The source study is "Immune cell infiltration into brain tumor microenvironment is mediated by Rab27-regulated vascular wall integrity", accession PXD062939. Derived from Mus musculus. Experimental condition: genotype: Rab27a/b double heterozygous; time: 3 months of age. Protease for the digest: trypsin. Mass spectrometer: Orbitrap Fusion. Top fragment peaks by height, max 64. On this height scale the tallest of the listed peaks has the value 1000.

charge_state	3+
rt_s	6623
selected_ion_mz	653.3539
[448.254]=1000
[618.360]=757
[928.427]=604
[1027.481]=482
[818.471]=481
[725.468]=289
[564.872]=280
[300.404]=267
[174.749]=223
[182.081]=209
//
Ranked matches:
1. LPSDVTEGEVISLGLPFGK: fairly confident, 90%
Modified residues: none
Theoretical neutral mass: 1957.0408 Da
Error: -0.5 ppm
Bond coverage: 5 of 18
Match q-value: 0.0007
Protein: Polypyrimidine tract-binding protein 1 (Ptbp1, P17225)
Protein positions: 65-83
Neutral mass: 1957.040 Da
Assignments: 448.25 [y4], 618.36 [y6], 818.47 [y8], 928.43 [b9], 1027.48 [b10]